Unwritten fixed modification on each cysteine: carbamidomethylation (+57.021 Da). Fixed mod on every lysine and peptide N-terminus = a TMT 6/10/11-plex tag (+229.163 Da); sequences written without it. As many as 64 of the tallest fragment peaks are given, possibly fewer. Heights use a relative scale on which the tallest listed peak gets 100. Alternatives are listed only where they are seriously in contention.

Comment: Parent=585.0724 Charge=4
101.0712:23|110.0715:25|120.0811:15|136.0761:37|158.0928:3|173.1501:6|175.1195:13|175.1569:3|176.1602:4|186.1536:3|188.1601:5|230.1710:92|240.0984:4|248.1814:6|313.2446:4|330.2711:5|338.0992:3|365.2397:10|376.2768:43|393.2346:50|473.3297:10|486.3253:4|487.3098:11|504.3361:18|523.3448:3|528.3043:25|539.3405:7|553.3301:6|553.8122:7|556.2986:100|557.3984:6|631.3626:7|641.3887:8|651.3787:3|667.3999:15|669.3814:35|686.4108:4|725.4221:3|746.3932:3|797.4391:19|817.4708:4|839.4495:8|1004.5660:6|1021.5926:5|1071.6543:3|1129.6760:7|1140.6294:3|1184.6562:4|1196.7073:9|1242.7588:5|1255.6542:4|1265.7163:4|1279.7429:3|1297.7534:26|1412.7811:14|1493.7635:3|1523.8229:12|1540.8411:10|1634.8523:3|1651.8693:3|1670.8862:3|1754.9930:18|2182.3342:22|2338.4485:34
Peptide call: YYIQQDTKGDYQK, very high, 99%
Molecular formula: C98[13C]12H168N21[15N]3O31; Calculated monoisotopic mass: 2336.2621 Da; Error: -0.7 ppm; Intensity explained: 68%; Backbone bonds with an ion: 11 of 12; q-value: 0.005; Measured neutral mass: 2336.260 Da; Residues whose order the peaks leave open: G9-D10
Peak identities:
101.0712:23 <immonium Q>|110.0715:25 <n/a>|120.0811:15 <n/a>|136.0761:37 <immonium Y>|158.0928:3 <n/a>|173.1501:6 <n/a>|175.1195:13 <n/a>|175.1569:3 <n/a>|176.1602:4 <n/a>|186.1536:3 <n/a>|188.1601:5 <n/a>|230.1710:92 <cleaved tag>|240.0984:4 <n/a>|248.1814:6 <n/a>|313.2446:4 <n/a>|330.2711:5 <n/a>|338.0992:3 <n/a>|365.2397:10 <a1>|376.2768:43 <y1>|393.2346:50 <b1>|473.3297:10 <n/a>|486.3253:4 <y2-H2O>|487.3098:11 <y2-NH3>|504.3361:18 <y2>|523.3448:3 <n/a>|528.3043:25 <a2>|539.3405:7 <n/a>|553.3301:6 <n/a>|553.8122:7 <n/a>|556.2986:100 <b2>|557.3984:6 <n/a>|631.3626:7 <internal DTKG>|641.3887:8 <a3>|651.3787:3 <b3-H2O>|667.3999:15 <y3>|669.3814:35 <b3>|686.4108:4 <n/a>|725.4221:3 <n/a>|746.3932:3 <n/a>|797.4391:19 <b4>|817.4708:4 <n/a>|839.4495:8 <y5>|1004.5660:6 <n/a>|1021.5926:5 <n/a>|1071.6543:3 <n/a>|1129.6760:7 <n/a>|1140.6294:3 <n/a>|1184.6562:4 <n/a>|1196.7073:9 <y6>|1242.7588:5 <n/a>|1255.6542:4 <n/a>|1265.7163:4 <n/a>|1279.7429:3 <y7-H2O>|1297.7534:26 <y7>|1412.7811:14 <y8>|1493.7635:3 <n/a>|1523.8229:12 <y9-NH3>|1540.8411:10 <y9>|1634.8523:3 <n/a>|1651.8693:3 <y10-NH3>|1670.8862:3 <b10>|1754.9930:18 <n/a>|2182.3342:22 <n/a>|2338.4485:34 <n/a>

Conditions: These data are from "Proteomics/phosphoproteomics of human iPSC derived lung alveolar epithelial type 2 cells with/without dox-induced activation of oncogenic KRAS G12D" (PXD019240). Derived from Homo sapiens. Sample details: strain: iPSC line with NKX2-1 GFP and SFTPC tdTomato reporters; material: iPSC-derived alveolar epithelial type 2 cells; genotype: doxycycline-inducible KRAS G12D in AAVS1; extract: whole proteome; tmt mix: doxycycline vs vehicle. Protease used: trypsin. Instrument | Q Exactive HF-X. Where isotope peaks gave a fragment's charge, it was converted to its singly charged m/z.